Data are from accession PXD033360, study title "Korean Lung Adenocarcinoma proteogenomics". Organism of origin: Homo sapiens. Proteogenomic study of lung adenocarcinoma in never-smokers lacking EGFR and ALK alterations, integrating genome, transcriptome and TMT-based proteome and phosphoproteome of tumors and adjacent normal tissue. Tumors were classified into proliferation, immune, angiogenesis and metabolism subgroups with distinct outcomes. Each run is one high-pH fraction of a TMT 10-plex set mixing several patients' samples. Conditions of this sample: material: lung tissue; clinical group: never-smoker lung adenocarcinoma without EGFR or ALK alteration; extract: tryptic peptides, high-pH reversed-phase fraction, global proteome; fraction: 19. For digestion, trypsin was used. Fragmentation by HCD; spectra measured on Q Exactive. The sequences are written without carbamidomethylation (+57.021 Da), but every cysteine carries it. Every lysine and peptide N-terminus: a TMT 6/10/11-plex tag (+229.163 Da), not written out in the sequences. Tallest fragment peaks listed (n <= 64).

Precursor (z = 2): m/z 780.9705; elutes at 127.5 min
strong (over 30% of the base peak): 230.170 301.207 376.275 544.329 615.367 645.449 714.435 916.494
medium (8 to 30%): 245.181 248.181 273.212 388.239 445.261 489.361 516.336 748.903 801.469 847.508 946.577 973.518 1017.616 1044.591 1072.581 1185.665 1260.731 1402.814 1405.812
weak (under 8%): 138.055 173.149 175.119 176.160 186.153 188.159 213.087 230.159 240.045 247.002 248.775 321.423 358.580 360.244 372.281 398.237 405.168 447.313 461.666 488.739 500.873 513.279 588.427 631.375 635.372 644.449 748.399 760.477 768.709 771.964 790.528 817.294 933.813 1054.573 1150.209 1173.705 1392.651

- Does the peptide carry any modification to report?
  No, there is none to report.

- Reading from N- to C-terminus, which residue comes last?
  The residue is lysine (K).

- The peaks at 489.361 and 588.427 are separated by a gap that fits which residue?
  The difference is 99.066, which corresponds to valine (V), residue mass 99.068.

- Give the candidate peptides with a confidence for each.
  ASGVAVSDGVIK
Conf.: 0.99
Competing matches: none

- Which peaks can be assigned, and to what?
  - y1, 376.28
- y2, 489.36
- y3, 588.43
- y4, 645.45
- y5, 760.48
- y6, 847.51
- y7, 946.58
- y8, 1017.62
- y10, 1173.71
- y11, 1260.73
- b1, 301.21
- b2, 388.24
- b3, 445.26
- b4, 544.33
- b5, 615.37
- b6, 714.44
- b7, 801.47
- b8, 916.49
- b9, 973.52
- b10, 1072.58
- b11, 1185.67
- b10-H2O, 1054.57
- a1, 273.21
- a2, 360.24
- a4, 516.34
- a10, 1044.59
- precursor-H2O^2, 771.96
- cleaved tag, 230.17

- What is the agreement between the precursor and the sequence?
  Theory gives m/z 780.9717; the error is then -1.5 ppm.

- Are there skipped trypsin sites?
  Zero.